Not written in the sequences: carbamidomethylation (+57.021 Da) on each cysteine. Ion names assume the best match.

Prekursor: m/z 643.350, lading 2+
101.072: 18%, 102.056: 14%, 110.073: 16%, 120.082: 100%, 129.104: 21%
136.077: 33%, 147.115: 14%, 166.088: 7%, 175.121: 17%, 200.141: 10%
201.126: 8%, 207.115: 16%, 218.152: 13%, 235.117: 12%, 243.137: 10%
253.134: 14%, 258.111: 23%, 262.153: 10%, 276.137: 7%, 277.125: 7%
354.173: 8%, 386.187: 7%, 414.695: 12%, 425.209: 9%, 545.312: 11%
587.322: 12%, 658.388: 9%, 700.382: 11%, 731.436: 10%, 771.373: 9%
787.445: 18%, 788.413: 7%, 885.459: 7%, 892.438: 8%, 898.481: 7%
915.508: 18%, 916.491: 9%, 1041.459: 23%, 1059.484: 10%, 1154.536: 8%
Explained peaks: {"b3+": 258.111, "y6+": 787.445, "imm(Q)": 101.072, "y7+": 915.508, "y1+": 175.121, "imm(E)": 102.056, "y4+": 545.312, "y5+": 658.388, "y7-NH3+": 898.481}
Suggested sequence: ADALQEIIQER [good]
Modified residues: none | Formula: C54H92N16O20 | Calculated monoisotopic mass: 1284.6674 Da | Explained intensity: 23% | Bond coverage: 6 of 10 | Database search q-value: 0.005 | Source protein: Sulfide:quinone oxidoreductase, mitochondrial (SQOR, Q9Y6N5) | Protein's organism: Homo sapiens | Neutral mass: 1284.685 Da | Cleavage: one end was not made by the enzyme

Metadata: The biological material was derived from Homo sapiens. The sample: strain: HK-2; material: cells. The peptides result from digestion with trypsin. Peptides were fragmented with HCD and the spectra were recorded on Q Exactive.